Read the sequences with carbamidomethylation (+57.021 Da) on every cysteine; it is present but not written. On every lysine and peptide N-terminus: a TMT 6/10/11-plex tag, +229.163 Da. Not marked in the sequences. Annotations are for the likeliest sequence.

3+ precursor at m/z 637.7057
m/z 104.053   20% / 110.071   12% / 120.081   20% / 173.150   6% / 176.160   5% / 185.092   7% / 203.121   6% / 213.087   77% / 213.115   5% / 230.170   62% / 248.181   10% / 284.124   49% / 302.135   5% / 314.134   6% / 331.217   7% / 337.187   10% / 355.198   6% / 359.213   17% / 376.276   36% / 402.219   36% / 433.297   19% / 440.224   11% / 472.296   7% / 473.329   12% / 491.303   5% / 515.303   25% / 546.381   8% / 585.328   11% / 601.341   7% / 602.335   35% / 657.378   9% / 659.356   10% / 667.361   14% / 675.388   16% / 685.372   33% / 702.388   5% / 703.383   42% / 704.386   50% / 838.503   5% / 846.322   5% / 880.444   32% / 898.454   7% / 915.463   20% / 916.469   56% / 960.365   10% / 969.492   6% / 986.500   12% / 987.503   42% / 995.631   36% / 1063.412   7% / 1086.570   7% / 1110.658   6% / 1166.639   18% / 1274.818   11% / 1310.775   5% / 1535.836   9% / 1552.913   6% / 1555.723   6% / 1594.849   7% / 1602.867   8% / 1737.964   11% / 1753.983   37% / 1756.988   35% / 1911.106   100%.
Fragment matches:
  376.276 y1
  491.303 y2
  995.631 y4
  1110.658 y5
  1310.775 y7
  1552.913 y9
  359.213 b1
  472.296 b2
  601.341 b3
  702.388 b4
  1535.836 b9
  331.217 a1
  1911.106 prec
  120.081 immonium F
  230.170 cleaved tag
Putative peptide: ELETVDFKDK (99%)
Formula: C78[13C]12H146N15[15N]3O26; Calculated monoisotopic mass: 1910.0969 Da; Precursor mass error: -0.9 ppm; Intensity explained: 27%; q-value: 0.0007; Protein match: Serpin B5 (SERPINB5, P36952); Species: Homo sapiens; Observed mass: 1910.095 Da; Order not shown by the fragments: F7-K8

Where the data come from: The biological source of the sample is Homo sapiens. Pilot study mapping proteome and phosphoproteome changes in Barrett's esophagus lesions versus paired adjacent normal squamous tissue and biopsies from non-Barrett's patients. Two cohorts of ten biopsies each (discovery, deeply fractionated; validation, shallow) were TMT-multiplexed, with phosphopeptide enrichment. Recorded for this sample: material: esophageal biopsy; multiplexed: Barrett's esophagus, paired adjacent normal and non-Barrett's control biopsies. Proteolytic enzyme: trypsin. The mass spectrometer used for acquisition was Q Exactive HF-X. Fragments with a clear isotope pattern were recalculated as singly charged ions.